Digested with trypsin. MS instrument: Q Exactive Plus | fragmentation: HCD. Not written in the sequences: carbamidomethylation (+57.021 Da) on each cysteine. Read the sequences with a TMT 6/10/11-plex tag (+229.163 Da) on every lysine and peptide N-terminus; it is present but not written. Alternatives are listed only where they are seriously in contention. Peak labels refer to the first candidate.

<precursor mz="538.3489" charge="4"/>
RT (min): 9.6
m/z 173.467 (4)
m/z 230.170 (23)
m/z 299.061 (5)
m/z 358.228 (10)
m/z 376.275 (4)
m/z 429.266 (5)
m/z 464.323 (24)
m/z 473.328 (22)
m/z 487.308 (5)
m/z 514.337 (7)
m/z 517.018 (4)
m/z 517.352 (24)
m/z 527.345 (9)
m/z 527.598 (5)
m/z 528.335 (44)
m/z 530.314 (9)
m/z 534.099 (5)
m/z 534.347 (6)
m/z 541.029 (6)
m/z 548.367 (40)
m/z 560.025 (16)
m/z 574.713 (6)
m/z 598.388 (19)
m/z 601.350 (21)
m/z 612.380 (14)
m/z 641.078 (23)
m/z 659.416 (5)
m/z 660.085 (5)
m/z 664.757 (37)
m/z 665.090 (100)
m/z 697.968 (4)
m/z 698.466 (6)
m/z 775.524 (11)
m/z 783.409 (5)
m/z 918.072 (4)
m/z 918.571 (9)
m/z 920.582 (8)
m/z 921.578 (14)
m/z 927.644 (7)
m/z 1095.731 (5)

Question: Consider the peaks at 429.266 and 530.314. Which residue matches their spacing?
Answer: Observed 101.048, residue mass 101.048, matched to threonine (T).

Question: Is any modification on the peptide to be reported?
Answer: None.

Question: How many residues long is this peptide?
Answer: Residue count: 12.

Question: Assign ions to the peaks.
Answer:
376.275,y1
473.328,y2
927.644,y4
464.323,y4++
1095.731,y6
548.367,y6++
775.524,y8++
517.352,y8+++
541.029,y9+++
574.713,y10+++
598.388,y11+++
358.228,b1
429.266,b2
530.314,b3
601.350,b4
528.335,b6++
612.380,b8++
560.025,b10+++
534.099,p-NH3++++
230.170,intact tag
534.347,p-NH3++++ 13C

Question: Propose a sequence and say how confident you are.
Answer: QATAPKPAPKPK
Match probability: 99%
Competing matches: -

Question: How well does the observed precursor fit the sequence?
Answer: We calculate m/z 538.3512, so the error is -4.3 ppm.

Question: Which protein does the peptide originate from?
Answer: RNA polymerase II degradation factor 1 (CTHT_0035110, G0S6P4, Chaetomium thermophilum), residues 243 to 254.

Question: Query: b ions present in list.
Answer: b1, b2, b3, b4, b6, b8 and b10.

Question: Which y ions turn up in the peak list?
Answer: y1, y2, y4, y6, y8, y9, y10 and y11.